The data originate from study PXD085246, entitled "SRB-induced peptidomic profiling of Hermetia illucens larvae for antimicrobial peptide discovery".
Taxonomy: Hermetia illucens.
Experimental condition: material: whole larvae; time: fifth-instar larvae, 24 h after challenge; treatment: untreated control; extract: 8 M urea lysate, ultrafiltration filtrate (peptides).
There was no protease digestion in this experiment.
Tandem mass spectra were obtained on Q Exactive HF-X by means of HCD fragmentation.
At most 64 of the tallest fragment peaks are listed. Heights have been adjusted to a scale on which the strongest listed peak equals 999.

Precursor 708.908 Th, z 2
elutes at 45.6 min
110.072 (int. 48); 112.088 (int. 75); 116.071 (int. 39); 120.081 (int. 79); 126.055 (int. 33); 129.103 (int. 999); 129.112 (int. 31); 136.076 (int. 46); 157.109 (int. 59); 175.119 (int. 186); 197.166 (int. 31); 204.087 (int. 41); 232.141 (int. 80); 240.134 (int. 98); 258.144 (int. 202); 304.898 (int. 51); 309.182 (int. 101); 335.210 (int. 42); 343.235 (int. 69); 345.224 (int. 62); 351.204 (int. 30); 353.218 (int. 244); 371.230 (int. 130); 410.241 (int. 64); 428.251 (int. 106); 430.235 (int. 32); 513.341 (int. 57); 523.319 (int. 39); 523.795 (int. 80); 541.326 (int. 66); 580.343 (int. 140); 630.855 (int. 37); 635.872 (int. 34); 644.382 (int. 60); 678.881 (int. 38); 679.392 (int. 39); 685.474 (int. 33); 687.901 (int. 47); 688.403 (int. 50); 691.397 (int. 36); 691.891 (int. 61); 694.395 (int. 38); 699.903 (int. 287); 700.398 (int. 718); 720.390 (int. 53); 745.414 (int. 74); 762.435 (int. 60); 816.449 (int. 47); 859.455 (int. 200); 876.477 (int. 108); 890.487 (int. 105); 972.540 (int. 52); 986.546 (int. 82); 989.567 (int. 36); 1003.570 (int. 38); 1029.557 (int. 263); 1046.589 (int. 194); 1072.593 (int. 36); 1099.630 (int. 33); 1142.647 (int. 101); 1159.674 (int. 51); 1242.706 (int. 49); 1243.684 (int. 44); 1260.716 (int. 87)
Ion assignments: 175.12 (y(1)+), 232.14 (y(2)+), 345.22 (y(3)+), 353.22 (y(6)++), 762.44 (y(7)+), 876.48 (y(8)+), 989.57 (y(9)+), 1046.59 (y(10)+), 523.80 (y(10)++), 1159.67 (y(11)+), 580.34 (y(11)++), 644.38 (y(12)++), 258.14 (b(2)+), 371.23 (b(3)+), 428.25 (b(4)+), 541.33 (b(5)+), 859.46 (b(8)+), 430.24 (b(8)++), 1072.59 (b(10)+), 1242.71 (b(12)+), 157.11 (y(1)-H2O+), 688.40 (y(6)-NH3+), 745.41 (y(7)-NH3+), 972.54 (y(9)-NH3+), 1029.56 (y(10)-NH3+), 1142.65 (y(11)-NH3+), 635.87 (y(12)-NH3++), 240.13 (b(2)-H2O+), 410.24 (b(4)-H2O+), 523.32 (b(5)-H2O+), 694.40 (b(7)-H2O+), 343.24 (a(3)+), 513.34 (a(5)+), 699.90 (prec-H2O++), 700.40 (prec-NH3++), 112.09 (R-NH3 immonium), 120.08 (F immonium), 129.11 (R immonium)
Ranking:
#1 (ac)-SKIGINGFGRIGR - 99%
Modifications: acetylation on the N-terminus
Matched intensity: 66%
Cleavages seen: 11 of 12
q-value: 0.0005
Species: Hermetia illucens